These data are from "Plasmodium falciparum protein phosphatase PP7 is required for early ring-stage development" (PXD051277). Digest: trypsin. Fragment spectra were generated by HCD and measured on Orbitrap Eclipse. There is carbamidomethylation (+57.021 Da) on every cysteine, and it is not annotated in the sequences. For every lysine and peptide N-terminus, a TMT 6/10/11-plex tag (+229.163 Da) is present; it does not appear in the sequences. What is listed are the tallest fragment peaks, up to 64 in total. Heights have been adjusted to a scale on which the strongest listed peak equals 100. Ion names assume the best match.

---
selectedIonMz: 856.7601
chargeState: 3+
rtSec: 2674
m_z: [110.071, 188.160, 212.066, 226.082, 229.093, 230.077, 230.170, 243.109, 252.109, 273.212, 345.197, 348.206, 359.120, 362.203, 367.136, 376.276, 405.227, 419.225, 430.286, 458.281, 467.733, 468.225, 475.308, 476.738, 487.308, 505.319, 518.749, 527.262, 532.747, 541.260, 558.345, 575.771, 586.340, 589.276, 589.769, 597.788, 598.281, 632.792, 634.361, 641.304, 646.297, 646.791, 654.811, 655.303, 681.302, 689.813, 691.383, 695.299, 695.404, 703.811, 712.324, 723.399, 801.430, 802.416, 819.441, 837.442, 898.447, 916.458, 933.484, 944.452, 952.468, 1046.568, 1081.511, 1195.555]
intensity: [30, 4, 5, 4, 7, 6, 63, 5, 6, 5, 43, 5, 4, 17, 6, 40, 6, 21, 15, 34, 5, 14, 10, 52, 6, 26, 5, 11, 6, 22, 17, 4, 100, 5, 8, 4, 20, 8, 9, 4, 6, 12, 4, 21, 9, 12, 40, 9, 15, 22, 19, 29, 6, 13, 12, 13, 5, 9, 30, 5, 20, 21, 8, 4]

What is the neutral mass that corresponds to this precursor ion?
The m/z less the proton mass (1.00728), all multiplied by 3, is 2567.258 Da.

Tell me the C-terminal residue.
Lysine [K].

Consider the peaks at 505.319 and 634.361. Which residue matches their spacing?
The peaks are 129.042 apart, matching glutamate (E) with residue mass 129.043.

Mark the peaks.
ion	m/z
H immonium	110.07
NN internal	229.09
ND internal	230.08
tag ion	230.17
NQ internal	243.11
HN internal	252.11
b1	345.20
NDE internal	359.12
b4++	362.20
HND internal	367.14
y1	376.28
b5++	419.23
a2	430.29
b2	458.28
b6-H2O++	467.73
b6-NH3++	468.23
b6++	476.74
y2-H2O	487.31
y2	505.32
b7-NH3++	532.75
b7++	541.26
a3	558.35
b3	586.34
b8-H2O++	589.28
b8-NH3++	589.77
b8++	598.28
y3	634.36
b9-H2O++	646.30
b9-NH3++	646.79
b9++	655.30
y4	691.38
a4	695.40
b10-NH3++	703.81
b10++	712.32
b4	723.40
y5-H2O	801.43
y5-NH3	802.42
y5	819.44
b5	837.44
y6-NH3	916.46
y6	933.48
b6	952.47
y7	1046.57
b7	1081.51
b8	1195.56

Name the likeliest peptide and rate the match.
DIQHNDENNNVINQGEEK [0.99]

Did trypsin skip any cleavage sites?
No missed cleavages.

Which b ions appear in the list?
b1, b2, b3, b4, b5, b6, b7, b8, b9 and b10.